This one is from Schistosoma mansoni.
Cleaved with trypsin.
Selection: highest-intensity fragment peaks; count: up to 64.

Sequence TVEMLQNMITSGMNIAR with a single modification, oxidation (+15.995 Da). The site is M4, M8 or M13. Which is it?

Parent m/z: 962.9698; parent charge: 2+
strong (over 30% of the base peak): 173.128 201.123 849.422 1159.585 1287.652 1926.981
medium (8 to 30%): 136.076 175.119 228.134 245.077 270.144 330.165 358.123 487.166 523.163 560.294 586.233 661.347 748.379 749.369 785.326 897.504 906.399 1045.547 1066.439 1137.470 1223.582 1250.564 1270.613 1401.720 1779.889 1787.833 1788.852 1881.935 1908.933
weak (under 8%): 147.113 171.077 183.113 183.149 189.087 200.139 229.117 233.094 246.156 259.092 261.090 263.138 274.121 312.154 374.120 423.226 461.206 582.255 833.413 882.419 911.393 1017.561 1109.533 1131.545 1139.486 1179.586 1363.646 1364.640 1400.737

Site assignment: M8 (TVEMLQNM[+15.9949]ITSGMNIAR). Compatible with b4 at 461.206, y10 at 1109.533 and y11 at 1223.582: M8. Not compatible: M4. Agreement with y6 at 661.347, y7 at 748.379 and y8 at 849.422 is found for M8 but not for M13.

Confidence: 0.99
Explained peaks:
- 175.119: y1
- 246.156: y2
- 661.347: y6
- 748.379: y7
- 849.422: y8
- 1109.533: y10
- 1223.582: y11
- 201.123: b2
- 330.165: b3
- 461.206: b4
- 1045.547: y10-CH4SO
- 1159.585: y11-CH4SO
- 1287.652: y12-CH4SO
- 1400.737: y13-CH4SO
- 183.113: b2-H2O
- 312.154: b3-H2O
- 173.128: a2